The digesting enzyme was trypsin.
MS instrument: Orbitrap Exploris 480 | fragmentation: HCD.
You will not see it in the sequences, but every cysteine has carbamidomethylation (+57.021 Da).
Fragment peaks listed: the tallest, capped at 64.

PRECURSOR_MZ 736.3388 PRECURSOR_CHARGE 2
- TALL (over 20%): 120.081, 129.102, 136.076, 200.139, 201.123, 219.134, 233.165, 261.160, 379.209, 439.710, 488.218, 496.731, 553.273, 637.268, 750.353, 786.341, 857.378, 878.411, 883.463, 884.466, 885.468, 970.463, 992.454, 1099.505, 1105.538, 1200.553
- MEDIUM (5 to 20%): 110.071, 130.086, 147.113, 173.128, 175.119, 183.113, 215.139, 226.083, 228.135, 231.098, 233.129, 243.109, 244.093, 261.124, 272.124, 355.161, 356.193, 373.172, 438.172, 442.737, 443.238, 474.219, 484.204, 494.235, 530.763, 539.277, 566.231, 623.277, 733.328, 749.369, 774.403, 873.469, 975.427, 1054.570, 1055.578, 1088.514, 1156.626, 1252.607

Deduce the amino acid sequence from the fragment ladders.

The precursor, m/z 736.3388 with charge state 2+, has neutral mass 1470.663 Da.

y series, C-terminal end first, starting from the mass of water plus a proton (19.018):
y1 175.119: +156.101 = R
y3 379.209: +204.090 = a gap that fits F + G (order open)
y4 494.235: +115.026 = D
y5 623.277: +129.042 = E
y6 786.341: +163.064 = Y
y7 857.378: +71.037 = A
y8 970.463: +113.085 = L/I
y9 1099.505: +129.042 = E
y10 1200.553: +101.048 = T
Taking the last y ion from MH+ leaves 271.12 = a gap that fits D + R (order open)

The b ladder begins at 1.007 (a proton) and is read from the N-terminus:
b? 272.124: +271.117 = a gap that fits D + R (order open)
b? 373.172: +101.048 = T

That gives [gap 271.117]TELAYED[gap 204.090]R; these steps do not settle the rest. Each L may be isoleucine.

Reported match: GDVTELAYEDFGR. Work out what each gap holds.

271.117: GDV, 271.117 by calculation
204.090: FG, 204.090 by calculation
Total: 1470.663 Da calculated, 1470.663 Da from the precursor.

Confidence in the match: confident, 99%
Annotation: 120.081 -> immonium F, 136.076 -> immonium Y, 175.119 -> y1, 272.124 -> b3, 355.161 -> b4-H2O, 373.172 -> b4, 379.209 -> y3, 484.204 -> b5-H2O, 494.235 -> y4, 623.277 -> y5, 786.341 -> y6, 857.378 -> y7, 970.463 -> y8, 1099.505 -> y9, 1200.553 -> y10